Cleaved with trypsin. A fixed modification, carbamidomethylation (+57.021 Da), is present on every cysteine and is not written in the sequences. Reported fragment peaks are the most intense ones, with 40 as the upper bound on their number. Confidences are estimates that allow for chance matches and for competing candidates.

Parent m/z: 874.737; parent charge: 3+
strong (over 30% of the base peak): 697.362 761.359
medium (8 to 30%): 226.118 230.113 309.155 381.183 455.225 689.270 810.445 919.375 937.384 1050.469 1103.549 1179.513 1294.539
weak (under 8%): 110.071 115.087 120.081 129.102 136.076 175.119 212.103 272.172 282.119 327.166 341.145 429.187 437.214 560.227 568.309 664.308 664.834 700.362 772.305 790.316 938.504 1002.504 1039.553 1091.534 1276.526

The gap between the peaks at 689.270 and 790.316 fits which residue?
Taking the difference yields 101.046, in agreement with threonine (T), residue mass 101.048.

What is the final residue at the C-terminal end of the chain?
Residue: arginine (R).

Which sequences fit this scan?
SGHFMETFIEDPQTQLPGTSM(ox)PR [very high, 99%]

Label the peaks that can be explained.
110.071 -> imm(H); 120.081 -> imm(F); 175.119 -> y1; 212.103 -> internal QT-H2O; 226.118 -> internal PQ; 230.113 -> internal QT; 272.172 -> y2; 282.119 -> b3; 309.155 -> internal PQT-H2O; 327.166 -> internal PQT; 341.145 -> internal DPQ; 381.183 -> y7++; 429.187 -> b4; 455.225 -> internal PQTQ; 560.227 -> b5; 568.309 -> internal PQTQL; 664.308 -> y6; 664.834 -> y12++; 689.270 -> b6; 697.362 -> y7-CH4SO; 761.359 -> y7; 772.305 -> b7-H2O; 790.316 -> b7; 810.445 -> y8-CH4SO; 919.375 -> b8-H2O; 937.384 -> b8; 938.504 -> y9-CH4SO; 1002.504 -> y9; 1039.553 -> y10-CH4SO; 1050.469 -> b9; 1103.549 -> y10; 1179.513 -> b10; 1276.526 -> b11-H2O; 1294.539 -> b11

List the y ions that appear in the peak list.
y1, y2, y6, y7, y9, y10 and y12.

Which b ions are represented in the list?
b3, b4, b5, b6, b7, b8, b9, b10 and b11.

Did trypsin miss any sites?
No missed sites.

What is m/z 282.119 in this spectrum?
m/z: 282.119 | Ion: b3 | Description: the first 3 residues (SGH), charge 1+